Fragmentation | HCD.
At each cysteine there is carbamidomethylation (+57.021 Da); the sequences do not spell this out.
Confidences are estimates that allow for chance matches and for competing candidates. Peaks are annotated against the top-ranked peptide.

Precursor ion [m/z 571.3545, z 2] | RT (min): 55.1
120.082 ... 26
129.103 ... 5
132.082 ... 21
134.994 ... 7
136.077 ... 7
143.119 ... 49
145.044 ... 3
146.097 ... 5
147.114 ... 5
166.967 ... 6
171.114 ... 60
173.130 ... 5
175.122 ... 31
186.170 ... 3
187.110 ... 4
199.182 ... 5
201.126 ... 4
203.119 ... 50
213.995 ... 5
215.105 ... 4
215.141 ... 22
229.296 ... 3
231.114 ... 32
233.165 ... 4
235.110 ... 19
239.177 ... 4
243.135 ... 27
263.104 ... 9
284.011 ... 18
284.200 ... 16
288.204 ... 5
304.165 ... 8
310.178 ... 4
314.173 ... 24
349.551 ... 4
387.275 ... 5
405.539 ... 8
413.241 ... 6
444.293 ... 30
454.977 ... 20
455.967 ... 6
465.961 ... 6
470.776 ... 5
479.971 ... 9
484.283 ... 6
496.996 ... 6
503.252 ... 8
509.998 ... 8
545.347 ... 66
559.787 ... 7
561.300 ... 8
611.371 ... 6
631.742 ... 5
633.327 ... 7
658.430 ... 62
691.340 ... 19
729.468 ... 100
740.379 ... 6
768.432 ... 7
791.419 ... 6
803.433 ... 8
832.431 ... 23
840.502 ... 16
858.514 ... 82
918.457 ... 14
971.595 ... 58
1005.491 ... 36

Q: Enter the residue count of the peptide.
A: 11 residues.

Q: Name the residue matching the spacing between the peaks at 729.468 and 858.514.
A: The spacing comes out at 129.046. That corresponds to glutamate (E), residue mass 129.043.

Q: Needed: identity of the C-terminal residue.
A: R, arginine.

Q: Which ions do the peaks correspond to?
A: 143.119 (a2), 171.114 (b2), 175.122 (y1), 215.141 (int. LT), 243.135 (int. LE), 284.200 (b3), 288.204 (y2), 314.173 (int. LEA), 387.275 (y3), 413.241 (b4), 444.293 (y4), 484.283 (b5), 545.347 (y5), 658.430 (y6), 729.468 (y7), 840.502 (y8-H2O), 858.514 (y8), 971.595 (y9)

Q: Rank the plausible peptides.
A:
* AVLEALTGVLR [99%]

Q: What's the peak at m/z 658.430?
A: The signal at m/z 658.430 corresponds to y6, namely the last 6 residues (LTGVLR), charge 1+.